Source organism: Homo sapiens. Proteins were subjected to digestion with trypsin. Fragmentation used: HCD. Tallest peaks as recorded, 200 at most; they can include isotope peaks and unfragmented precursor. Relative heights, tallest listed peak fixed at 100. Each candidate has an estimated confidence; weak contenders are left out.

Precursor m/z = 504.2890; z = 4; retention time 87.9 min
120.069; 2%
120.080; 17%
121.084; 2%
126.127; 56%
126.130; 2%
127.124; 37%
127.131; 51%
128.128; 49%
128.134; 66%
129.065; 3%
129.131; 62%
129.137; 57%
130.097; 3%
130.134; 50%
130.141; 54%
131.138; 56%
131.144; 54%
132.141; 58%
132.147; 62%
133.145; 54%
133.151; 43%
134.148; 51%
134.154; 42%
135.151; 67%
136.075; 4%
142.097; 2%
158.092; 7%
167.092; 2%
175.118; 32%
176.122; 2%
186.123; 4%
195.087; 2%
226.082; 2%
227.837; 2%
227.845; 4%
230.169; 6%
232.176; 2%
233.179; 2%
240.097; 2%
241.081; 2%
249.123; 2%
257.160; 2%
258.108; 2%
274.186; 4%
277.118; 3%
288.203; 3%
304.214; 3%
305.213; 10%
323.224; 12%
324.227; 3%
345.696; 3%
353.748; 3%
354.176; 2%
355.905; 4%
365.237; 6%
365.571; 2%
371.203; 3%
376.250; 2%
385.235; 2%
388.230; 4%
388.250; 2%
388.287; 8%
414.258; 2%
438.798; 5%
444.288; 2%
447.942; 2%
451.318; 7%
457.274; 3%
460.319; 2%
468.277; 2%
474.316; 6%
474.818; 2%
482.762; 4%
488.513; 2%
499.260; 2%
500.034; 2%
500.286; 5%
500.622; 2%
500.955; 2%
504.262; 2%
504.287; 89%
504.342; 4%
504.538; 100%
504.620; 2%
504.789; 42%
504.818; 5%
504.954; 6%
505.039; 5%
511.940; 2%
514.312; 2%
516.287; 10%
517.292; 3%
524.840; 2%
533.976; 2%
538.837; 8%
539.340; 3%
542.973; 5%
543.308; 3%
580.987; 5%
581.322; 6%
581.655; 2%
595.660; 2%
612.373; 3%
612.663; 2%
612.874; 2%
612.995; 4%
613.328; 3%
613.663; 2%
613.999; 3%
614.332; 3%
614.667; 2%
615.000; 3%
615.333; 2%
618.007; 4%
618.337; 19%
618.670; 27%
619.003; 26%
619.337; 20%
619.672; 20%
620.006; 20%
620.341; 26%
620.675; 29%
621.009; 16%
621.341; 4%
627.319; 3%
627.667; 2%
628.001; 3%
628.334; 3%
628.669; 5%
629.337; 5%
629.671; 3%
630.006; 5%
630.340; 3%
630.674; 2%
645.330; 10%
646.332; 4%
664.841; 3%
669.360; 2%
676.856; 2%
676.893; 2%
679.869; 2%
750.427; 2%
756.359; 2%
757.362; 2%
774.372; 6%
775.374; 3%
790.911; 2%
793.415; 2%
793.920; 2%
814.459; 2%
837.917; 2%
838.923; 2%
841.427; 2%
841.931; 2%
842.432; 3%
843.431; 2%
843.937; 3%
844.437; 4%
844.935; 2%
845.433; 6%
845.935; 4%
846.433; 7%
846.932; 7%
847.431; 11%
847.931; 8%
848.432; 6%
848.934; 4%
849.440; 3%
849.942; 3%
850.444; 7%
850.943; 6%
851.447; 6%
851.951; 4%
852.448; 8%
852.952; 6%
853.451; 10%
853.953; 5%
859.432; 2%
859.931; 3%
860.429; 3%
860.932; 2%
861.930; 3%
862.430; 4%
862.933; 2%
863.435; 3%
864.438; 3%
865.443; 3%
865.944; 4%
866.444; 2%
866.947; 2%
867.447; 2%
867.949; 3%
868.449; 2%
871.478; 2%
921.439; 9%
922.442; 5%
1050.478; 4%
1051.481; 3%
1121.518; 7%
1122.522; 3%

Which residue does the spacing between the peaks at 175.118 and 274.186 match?
The residue matching the gap of 99.068 is valine (V), residue mass 99.068.

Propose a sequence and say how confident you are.
(+304.21)-RK(+304.21)AEFEEQNVR
Certainty: 0.99

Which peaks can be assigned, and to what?
Imm-F at 120.080 | Imm-F isotope at 121.084 | reporter ion at 126.127 | reporter ion at 126.130 | reporter ion at 127.124 | reporter ion at 127.131 | reporter ion at 128.128 | reporter ion at 128.134 | reporter ion at 129.131 | reporter ion at 129.137 | reporter ion at 130.134 | reporter ion at 130.141 | reporter ion at 131.138 | reporter ion at 131.144 | reporter ion at 132.141 | reporter ion at 132.147 | reporter ion at 133.145 | reporter ion at 133.151 | reporter ion at 134.148 | reporter ion at 134.154 | reporter ion at 135.151 | y1-NH3 at 158.092 | y1 at 175.118 | y1 isotope at 176.122 | y2-NH3 at 257.160 | y2 at 274.186 | whole tag at 305.213 | b4+++ at 365.237 | b4+++ isotope at 365.571 | y3-NH3 at 371.203 | y3 at 388.230 | b5+++ at 414.258 | b2-NH3++ at 438.798 | b6+++ at 457.274 | b3-NH3++ at 474.316 | b3-NH3++ isotope at 474.818 | y4-NH3 at 499.260 | parent-NH3++++ at 500.034 | b7+++ at 500.286 | b7+++ isotope at 500.622 | b7+++ 2nd isotope at 500.955 | parent++++ at 504.287 | parent++++ isotope at 504.538 | parent++++ 2nd isotope at 504.789 | parent++++ 3rd isotope at 505.039 | y4 at 516.287 | y4 isotope at 517.292 | b4-NH3++ at 538.837 | b4-NH3++ isotope at 539.340 | b8+++ at 542.973 | b8+++ isotope at 543.308 | b9+++ at 580.987 | b9+++ isotope at 581.322 | b9+++ 2nd isotope at 581.655 | b5-NH3++ at 612.373 | b5-NH3++ isotope at 612.874 | y5-H2O at 627.319 | y5 at 645.330 | y5 isotope at 646.332 | b6-NH3++ at 676.893 | y6-H2O at 756.359 | y6-H2O isotope at 757.362 | y6 at 774.372 | y6 isotope at 775.374 | y7 at 921.439 | y7 isotope at 922.442 | y8 at 1050.478 | y8 isotope at 1051.481 | y9 at 1121.518 | y9 isotope at 1122.522